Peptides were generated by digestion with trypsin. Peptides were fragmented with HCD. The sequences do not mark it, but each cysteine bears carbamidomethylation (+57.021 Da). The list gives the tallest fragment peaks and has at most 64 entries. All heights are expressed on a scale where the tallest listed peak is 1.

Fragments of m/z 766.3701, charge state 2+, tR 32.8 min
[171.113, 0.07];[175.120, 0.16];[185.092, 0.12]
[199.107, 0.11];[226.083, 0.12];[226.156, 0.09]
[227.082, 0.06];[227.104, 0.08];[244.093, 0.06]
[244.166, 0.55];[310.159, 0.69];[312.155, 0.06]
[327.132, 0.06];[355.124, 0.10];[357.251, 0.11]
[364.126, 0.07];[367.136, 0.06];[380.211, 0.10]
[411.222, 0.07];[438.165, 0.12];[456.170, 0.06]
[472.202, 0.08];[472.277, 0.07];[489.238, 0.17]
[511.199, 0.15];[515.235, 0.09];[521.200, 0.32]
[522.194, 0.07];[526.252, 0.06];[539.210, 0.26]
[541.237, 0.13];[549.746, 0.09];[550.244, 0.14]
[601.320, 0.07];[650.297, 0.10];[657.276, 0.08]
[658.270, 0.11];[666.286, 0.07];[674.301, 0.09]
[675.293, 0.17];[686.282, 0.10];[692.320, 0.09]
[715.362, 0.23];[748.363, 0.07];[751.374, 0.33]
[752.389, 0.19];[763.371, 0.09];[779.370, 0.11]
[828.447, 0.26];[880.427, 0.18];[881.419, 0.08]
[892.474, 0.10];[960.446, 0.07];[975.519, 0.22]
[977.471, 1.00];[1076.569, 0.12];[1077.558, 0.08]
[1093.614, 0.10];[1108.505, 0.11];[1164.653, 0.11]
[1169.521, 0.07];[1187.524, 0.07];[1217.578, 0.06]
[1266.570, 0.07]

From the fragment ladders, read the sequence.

The precursor's neutral mass is 1530.726 Da, given m/z 766.3701 and charge 2+.

y series, C-terminal residue first, counted from water plus a proton (19.018):
y2 244.166: +225.148 = tentatively K + P, order unknown
y3 357.251: +113.085 = L/I
y4 472.277: +115.026 = D
y5 601.320: +129.043 = E
y6 715.362: +114.042 = N
y7 828.447: +113.085 = L/I
y8 975.519: +147.072 = F
y9 1076.569: +101.050 = T
Last y -> MH+ (whole peptide): 455.16 = a gap (residues unknown)

b series, read from the N-terminus, starting from a proton (1.007):
b? 226.083: +225.076 = a gap (residues unknown)
b? 355.124: +129.041 = E
b? 456.170: +101.046 = T

So far the sequence reads <225.076>ETTFLNEDL<225.148>, with masses in place of the unread parts. Leu and Ile weigh the same, so both are written L.

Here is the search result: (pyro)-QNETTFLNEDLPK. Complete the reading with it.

225.076 Da is (pyro)-QN, whose residues add up to 225.075.
225.148 Da is PK, whose residues add up to 225.148.
Peptide mass: 1530.720 Da (calculated).

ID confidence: 99%
Assignments: 226.083 -> b2, 226.156 -> y2-H2O, 244.166 -> y2, 327.132 -> a3, 355.124 -> b3, 357.251 -> y3, 438.165 -> b4-H2O, 456.170 -> b4, 472.202 -> internal-LNED, 472.277 -> y4, 539.210 -> b5-H2O, 601.320 -> y5, 686.282 -> b6-H2O, 715.362 -> y6, 828.447 -> y7, 975.519 -> y8, 1076.569 -> y9